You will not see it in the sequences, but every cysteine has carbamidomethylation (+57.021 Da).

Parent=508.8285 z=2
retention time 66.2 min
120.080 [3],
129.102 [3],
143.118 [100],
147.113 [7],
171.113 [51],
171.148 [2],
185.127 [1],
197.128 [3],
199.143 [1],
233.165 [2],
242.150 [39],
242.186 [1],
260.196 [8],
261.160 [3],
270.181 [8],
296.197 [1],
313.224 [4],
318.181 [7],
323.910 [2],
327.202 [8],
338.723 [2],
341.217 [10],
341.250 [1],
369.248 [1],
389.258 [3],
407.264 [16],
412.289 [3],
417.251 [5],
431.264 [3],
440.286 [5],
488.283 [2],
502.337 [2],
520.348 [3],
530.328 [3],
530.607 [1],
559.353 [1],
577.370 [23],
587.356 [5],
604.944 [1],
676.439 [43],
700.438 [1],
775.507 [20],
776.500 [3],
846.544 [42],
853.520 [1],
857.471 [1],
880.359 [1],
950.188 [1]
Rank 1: GIAVVGIFLK
Posterior probability: 0.99
Alternatives: none
Molecular formula: C50H85N11O11; Explained intensity: 93%; Bond coverage: 8 of 9; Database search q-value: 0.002; Observed mass: 1015.642 Da; Peptide ends: one end was not made by the enzyme; Order not shown by the fragments: G1-I2
Matched peaks:
120.080 [3] (F immonium),
129.102 [3] (y1-H2O),
143.118 [100] (a2),
147.113 [7] (y1),
171.113 [51] (b2),
171.148 [2] (int. VV-CO),
185.127 [1] (int. IA),
197.128 [3] (none),
199.143 [1] (int. VV),
233.165 [2] (int. IF-CO),
242.150 [39] (b3),
242.186 [1] (y2-H2O),
260.196 [8] (y2),
261.160 [3] (int. IF),
270.181 [8] (int. AVV),
296.197 [1] (none),
313.224 [4] (a4),
318.181 [7] (int. GIF),
323.910 [2] (none),
327.202 [8] (int. AVVG),
338.723 [2] (y6 2+),
341.217 [10] (b4),
341.250 [1] (none),
369.248 [1] (int. VVGI),
389.258 [3] (none),
407.264 [16] (y3),
412.289 [3] (a5),
417.251 [5] (int. VGIF),
431.264 [3] (int. GIFL),
440.286 [5] (b5),
488.283 [2] (none),
502.337 [2] (y4-H2O),
520.348 [3] (y4),
530.328 [3] (none),
530.607 [1] (none),
559.353 [1] (none),
577.370 [23] (y5),
587.356 [5] (none),
604.944 [1] (none),
676.439 [43] (y6),
700.438 [1] (none),
775.507 [20] (y7),
776.500 [3] (none),
846.544 [42] (y8),
853.520 [1] (none),
857.471 [1] (none),
880.359 [1] (none),
950.188 [1] (none)

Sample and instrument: The sample is from Mus musculus. Protein digestion was performed with trypsin.